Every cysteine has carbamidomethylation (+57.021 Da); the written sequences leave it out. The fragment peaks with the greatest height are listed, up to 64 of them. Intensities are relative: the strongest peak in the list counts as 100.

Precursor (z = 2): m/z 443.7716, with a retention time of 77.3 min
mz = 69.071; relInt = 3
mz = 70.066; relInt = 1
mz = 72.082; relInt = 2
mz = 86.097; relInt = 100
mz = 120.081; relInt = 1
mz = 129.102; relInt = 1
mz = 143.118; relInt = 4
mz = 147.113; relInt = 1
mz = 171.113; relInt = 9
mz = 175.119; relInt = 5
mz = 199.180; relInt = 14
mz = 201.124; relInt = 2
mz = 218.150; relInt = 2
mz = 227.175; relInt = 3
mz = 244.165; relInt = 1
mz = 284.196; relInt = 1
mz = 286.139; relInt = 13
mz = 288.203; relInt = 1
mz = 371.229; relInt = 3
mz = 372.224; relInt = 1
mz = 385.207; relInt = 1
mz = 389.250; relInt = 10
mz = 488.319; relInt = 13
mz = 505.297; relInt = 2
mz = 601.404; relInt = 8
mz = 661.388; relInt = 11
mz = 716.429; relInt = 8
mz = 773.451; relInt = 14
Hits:
#1 IGDLVTIR (99%)
PTMs: none | Molecular formula: C39H71N11O12 | Precursor error: +0.3 ppm | Intensity explained: 81% | Protein's organism: Pseudomonas aeruginosa | Measured neutral mass: 885.529 Da
Labelled peaks: {"immonium L/I": 86.10, "y7": 773.45, "b3": 286.14, "y4": 488.32, "y3": 389.25, "b2": 171.11, "y5": 601.40, "y6": 716.43, "y1": 175.12, "a2": 143.12, "internal VT": 201.12, "immonium V": 72.08, "internal GDLV": 385.21, "y3-NH3": 372.22, "y2": 288.20}

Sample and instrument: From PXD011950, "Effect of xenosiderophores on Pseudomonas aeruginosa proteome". The sample analysed here came from Pseudomonas aeruginosa PAO1. Digestion enzyme: trypsin. These spectra were measured on Q Exactive.